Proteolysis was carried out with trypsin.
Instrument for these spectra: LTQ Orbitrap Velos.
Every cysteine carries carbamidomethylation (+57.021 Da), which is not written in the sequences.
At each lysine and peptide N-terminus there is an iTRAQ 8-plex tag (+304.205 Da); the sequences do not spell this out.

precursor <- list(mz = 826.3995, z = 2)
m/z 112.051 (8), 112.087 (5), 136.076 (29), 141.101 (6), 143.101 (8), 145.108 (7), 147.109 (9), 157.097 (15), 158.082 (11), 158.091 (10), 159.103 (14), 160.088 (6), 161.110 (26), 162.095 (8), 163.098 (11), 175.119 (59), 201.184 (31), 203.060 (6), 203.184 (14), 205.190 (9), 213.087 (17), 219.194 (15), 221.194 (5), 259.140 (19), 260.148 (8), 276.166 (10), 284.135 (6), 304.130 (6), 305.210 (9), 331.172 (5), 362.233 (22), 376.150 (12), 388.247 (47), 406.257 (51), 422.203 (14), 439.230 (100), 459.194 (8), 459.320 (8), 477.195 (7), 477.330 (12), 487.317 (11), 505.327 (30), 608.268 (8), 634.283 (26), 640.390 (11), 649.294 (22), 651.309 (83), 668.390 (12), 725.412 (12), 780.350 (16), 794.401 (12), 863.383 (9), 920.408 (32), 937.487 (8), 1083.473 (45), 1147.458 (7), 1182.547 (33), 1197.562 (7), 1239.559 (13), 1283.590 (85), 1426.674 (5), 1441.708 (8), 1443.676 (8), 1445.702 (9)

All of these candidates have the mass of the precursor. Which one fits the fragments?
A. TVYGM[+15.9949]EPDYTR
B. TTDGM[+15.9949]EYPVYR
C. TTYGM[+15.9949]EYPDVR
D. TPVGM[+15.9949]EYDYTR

TVYGM[+15.9949]EPDYTR, listed as A. Matched ions (b and y): 9 for A, 2 for B, 2 for C and 4 for D.

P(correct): 99%
Labelled peaks:
m/z 175.119: y1
m/z 276.166: y2
m/z 439.230: y3
m/z 651.309: y5
m/z 780.350: y6
m/z 406.257: b1
m/z 505.327: b2
m/z 668.390: b3
m/z 725.412: b4
m/z 158.091: y1-NH3
m/z 259.140: y2-NH3
m/z 422.203: y3-NH3
m/z 634.283: y5-NH3
m/z 863.383: y7-CH4SO
m/z 920.408: y8-CH4SO
m/z 1083.473: y9-CH4SO
m/z 1182.547: y10-CH4SO
m/z 487.317: b2-H2O
m/z 937.487: b6-CH4SO
m/z 477.330: a2
m/z 640.390: a3
m/z 794.401: precursor-CH4SO²⁺
m/z 213.087: int(PD)
m/z 376.150: int(PDY)
m/z 477.195: int(PDYT)
m/z 112.087: Imm-R-NH3
m/z 136.076: Imm-Y
m/z 305.210: intact tag